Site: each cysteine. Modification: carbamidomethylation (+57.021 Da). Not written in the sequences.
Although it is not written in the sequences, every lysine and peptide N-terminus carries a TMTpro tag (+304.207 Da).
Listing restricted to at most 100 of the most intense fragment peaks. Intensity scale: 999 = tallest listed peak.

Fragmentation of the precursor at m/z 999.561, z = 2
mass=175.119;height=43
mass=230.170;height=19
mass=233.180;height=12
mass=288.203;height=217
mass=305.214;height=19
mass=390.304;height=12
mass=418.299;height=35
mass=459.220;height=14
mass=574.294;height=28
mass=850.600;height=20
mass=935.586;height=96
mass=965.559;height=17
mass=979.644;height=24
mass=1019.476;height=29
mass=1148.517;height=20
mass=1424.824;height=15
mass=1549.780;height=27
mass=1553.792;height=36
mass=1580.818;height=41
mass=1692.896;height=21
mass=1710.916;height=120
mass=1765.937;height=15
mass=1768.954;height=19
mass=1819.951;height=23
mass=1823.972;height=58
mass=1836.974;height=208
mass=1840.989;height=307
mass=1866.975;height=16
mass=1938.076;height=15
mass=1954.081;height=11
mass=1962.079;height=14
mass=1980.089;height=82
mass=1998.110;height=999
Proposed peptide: IKESQTENGDLR, 99%
Modifications: only the fixed ones; Formula: C72[13C]14H146N20[15N]4O29; Theoretical neutral mass: 1997.1039 Da; Share of listed intensity explained: 62%; Bonds covered: 6 of 11; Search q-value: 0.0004; Protein match: PDZ and LIM domain protein 5 isoform X1 (PDLIM5, A0A9F5IT30); Location: 309-320; Precursor neutral mass: 1997.107 Da
Peaks accounted for:
* 175.119 = y1
* 288.203 = y2
* 305.214 = cleaved tag
* 390.304 = a1
* 418.299 = b1
* 574.294 = y5
* 850.600 = b2
* 979.644 = b3
* 1019.476 = y9
* 1148.517 = y10
* 1424.824 = b7
* 1580.818 = y11
* 1692.896 = b10-H2O
* 1710.916 = b10
* 1998.110 = parent

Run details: Species sampled: Python bivittatus. Sample conditions: material: heart ventricle tissue; mixed: pooled feeding timepoints (TMT multiplex). Proteins were digested with trypsin. The spectra were recorded on Q Exactive HF-X. The peak lists were processed by MaxQuant, which moves fragments of known charge to their 1+ m/z.